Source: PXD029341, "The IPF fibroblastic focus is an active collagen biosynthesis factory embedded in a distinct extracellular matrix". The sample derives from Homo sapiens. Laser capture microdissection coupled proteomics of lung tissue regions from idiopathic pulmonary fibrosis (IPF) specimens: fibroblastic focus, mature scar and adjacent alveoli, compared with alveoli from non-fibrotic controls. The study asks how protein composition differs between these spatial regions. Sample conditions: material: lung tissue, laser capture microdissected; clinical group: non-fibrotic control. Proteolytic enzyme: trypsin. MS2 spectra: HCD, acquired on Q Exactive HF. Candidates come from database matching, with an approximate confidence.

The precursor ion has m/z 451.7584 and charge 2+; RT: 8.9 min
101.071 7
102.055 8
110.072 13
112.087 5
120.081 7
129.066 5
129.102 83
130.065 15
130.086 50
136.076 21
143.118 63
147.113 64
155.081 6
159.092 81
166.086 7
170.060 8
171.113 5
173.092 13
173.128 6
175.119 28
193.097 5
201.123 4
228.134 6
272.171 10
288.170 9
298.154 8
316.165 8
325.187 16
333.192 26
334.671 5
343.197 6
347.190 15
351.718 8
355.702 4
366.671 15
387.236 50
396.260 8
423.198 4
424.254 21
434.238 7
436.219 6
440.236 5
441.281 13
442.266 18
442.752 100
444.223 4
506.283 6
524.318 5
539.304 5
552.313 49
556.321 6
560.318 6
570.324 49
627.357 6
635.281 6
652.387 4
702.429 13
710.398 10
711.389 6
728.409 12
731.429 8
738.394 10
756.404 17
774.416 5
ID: EAK(me)VQWK 90%
Mods: methylation on K3 | Elemental formula: C42H67N11O11 | Calculated monoisotopic mass: 901.5022 Da | Precursor error: +0.1 ppm | Bond coverage: 6 of 6 | Residues the ladder does not order: none
Explained peaks:
442.75  precursor-H2O(2+)
129.10  y1-H2O
159.09  immonium W
147.11  y1
130.09  y1-NH3
387.24  y6(2+)
570.32  b5
552.31  b5-H2O
333.19  y2
424.25  b4-H2O
442.27  b4
756.40  b6
325.19  b3-H2O
173.09  a2
702.43  y5
441.28  internal AK(me)VQ
728.41  a6
738.39  b6-H2O
102.06  a1
351.72  y5(2+)
316.17  y2-NH3
101.07  immonium Q
560.32  y4
343.20  b3
228.13  internal VQ
556.32  internal K(me)VQW
444.22  y3-NH3